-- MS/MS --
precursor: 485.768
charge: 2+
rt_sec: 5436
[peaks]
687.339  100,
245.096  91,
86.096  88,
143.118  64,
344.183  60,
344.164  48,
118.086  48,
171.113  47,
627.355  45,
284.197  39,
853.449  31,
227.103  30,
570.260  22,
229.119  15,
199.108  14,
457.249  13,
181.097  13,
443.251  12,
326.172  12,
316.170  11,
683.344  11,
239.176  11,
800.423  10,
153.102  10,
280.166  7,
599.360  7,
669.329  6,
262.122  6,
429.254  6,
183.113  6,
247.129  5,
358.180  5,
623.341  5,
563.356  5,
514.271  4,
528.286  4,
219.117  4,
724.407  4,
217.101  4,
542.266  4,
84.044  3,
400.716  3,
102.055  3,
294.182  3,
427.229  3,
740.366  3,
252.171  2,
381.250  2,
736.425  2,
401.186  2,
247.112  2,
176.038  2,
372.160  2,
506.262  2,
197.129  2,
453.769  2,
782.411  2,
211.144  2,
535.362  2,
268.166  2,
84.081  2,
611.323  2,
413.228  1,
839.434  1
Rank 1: GILPM[Oxidation]VPEV [confident]
Chemical formula: C44H75N9O13S
Calculated monoisotopic mass: 969.5205 Da
Explained intensity: 89%
Protein match: Double-stranded RNA-binding protein Staufen homolog 1 (STAU1, O95793)
Position in protein: 416-424
Observed mass: 969.521 Da
Ions assigned:
imm E-H2O 84.044
imm L/I 86.096
imm E 102.055
y(1) 118.086
a(2) 143.118
b(2)-H2O 153.102
b(2) 171.113
internal VP 197.129
internal PE-CO 199.108
internal LP 211.144
internal PM[Oxidation]-CO 217.101
internal M[Oxidation]V-CO 219.117
internal PE 227.103
y(2)-H2O 229.119
internal PM[Oxidation] 245.096
internal M[Oxidation]V 247.112
y(2) 247.129
b(3) 284.197
y(3)-H2O 326.172
internal PM[Oxidation]V 344.164
y(3) 344.183
internal LPM[Oxidation] 358.180
b(4) 381.250
y(4) 443.251
parent-CH4SO 2+ 453.769
internal LPM[Oxidation]V 457.249
b(5) 528.286
b(6)-CH4SO 563.356
internal PM[Oxidation]VPE 570.260
a(6) 599.360
y(6)-CH4SO 623.341
b(6) 627.355
y(6)-H2O 669.329
y(6) 687.339
b(7) 724.407
y(7)-CH4SO 736.425
y(7)-H2O 782.411
y(7) 800.423
b(8) 853.449

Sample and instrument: The material is from Homo sapiens. Sample details: run type: fraction series; strain: SK-N-MC expressing HLA-A*02:01; material: cells; health: Ewing sarcoma; treatment: interferon gamma; dose: 100 IU/mL; time: 24 h; extract: HLA class I peptides (bb7.2 immunoprecipitation); fraction: 3. The samples were not digested with a protease. Acquisition details: instrument Orbitrap Fusion, fragmentation HCD.